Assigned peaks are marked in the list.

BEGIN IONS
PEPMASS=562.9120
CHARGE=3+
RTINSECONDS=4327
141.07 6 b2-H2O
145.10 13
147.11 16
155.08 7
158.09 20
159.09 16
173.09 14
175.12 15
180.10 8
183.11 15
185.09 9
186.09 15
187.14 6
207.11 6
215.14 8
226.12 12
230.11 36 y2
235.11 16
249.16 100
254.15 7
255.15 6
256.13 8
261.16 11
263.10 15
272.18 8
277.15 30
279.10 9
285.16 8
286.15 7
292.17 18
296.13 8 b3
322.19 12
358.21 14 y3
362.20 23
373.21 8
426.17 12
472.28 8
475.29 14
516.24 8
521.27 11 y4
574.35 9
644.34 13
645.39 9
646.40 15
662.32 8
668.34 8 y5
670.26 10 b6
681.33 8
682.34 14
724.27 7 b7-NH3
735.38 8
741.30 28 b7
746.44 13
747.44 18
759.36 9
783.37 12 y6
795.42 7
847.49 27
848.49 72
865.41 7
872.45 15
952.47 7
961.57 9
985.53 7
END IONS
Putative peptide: GTHMENAYDFYKPN - confident, 99%
Elemental formula: C75H103N19O24S; Precursor mass error: -0.1 ppm; Matched intensity: 15%; Cleavages seen: 8 of 13; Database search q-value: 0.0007; From protein: Hydroxymethylglutaryl-CoA synthase, mitochondrial (Hmgcs2, P22791); Taxon: Rattus norvegicus; Observed mass: 1685.714 Da; Order not fixed by the main ion series: G1-H3, M4-N6, P13-N14

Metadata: The sample is from Rattus norvegicus. Experimental condition: strain: Sprague-Dawley; material: liver; treatment: none (standard diet alone); dose: 0 mg/kg body weight; medium: standard diet; time: 12 weeks. The proteins were cleaved with trypsin. The spectra come from Q Exactive, and fragmentation was by HCD.